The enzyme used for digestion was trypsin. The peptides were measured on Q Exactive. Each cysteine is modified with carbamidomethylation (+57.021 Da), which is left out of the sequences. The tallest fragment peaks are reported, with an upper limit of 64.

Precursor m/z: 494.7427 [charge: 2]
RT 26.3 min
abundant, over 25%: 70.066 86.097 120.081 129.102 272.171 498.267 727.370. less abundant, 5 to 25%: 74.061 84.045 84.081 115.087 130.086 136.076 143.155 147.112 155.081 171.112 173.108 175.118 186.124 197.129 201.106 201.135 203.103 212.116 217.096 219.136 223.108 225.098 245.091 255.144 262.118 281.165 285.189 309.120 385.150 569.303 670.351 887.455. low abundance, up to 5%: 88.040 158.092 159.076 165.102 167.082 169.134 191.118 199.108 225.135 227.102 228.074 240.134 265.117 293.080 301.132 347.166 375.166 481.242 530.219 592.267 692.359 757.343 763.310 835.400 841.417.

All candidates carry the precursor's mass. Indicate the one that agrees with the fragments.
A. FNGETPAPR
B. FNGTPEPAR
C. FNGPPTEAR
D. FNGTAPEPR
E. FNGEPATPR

FNGTAPEPR, listed as D. Matched b and y ions: 6 for A, 6 for B, 5 for C, 8 for D and 6 for E.

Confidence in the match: fairly high, 90%
Peak identities: 175.118 [y1], 272.171 [y2], 498.267 [y4], 569.303 [y5], 670.351 [y6], 727.370 [y7], 841.417 [y8], 262.118 [b2], 158.092 [y1-17], 255.144 [y2-17], 481.242 [y4-17], 245.091 [b2-17], 301.132 [b3-18], 159.076 [internal GT], 199.108 [internal PE-28], 227.102 [internal PE], 70.066 [immonium P], 74.061 [immonium T], 84.045 [immonium E-18], 120.081 [immonium F]